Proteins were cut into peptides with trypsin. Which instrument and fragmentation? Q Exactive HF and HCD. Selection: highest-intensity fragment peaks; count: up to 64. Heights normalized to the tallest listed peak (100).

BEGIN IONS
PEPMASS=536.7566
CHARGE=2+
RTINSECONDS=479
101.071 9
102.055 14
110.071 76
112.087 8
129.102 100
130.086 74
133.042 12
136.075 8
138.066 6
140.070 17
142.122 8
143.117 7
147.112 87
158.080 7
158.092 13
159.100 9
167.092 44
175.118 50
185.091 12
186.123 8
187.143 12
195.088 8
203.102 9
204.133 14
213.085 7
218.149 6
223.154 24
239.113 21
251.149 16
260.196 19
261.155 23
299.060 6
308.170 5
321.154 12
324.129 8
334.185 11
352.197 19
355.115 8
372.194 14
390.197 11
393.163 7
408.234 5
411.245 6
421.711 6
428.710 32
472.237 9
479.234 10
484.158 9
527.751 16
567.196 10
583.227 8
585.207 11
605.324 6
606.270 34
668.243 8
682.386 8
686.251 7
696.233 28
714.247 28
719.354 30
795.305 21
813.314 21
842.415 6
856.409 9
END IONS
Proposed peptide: ETC(cam)H(cam)EVLK, probability 0.90
Modified residues: carbamidomethylation on C3 and carbamidomethylation on H4 | Molecular formula: C44H73N13O16S | Calculated monoisotopic mass: 1071.5019 Da | Backbone bonds with an ion: 7 of 7 | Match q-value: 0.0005 | Observed mass: 1071.499 Da | Stretches of unproven order: none
Peaks accounted for:
* 102.055 = a1
* 110.071 = imm. H
* 129.102 = y1-18
* 130.086 = y1-17
* 133.042 = imm. C(cam)
* 147.112 = y1
* 203.102 = a2
* 213.085 = b2-18
* 260.196 = y2
* 421.711 = y6(2+)
* 472.237 = y7(2+)
* 484.158 = internal-C(cam)H(cam)E
* 527.751 = parent-18(2+)
* 567.196 = b4-18
* 583.227 = internal-C(cam)H(cam)EV
* 585.207 = b4
* 682.386 = y5
* 686.251 = a5
* 696.233 = b5-18
* 714.247 = b5
* 795.305 = b6-18
* 813.314 = b6
* 842.415 = y6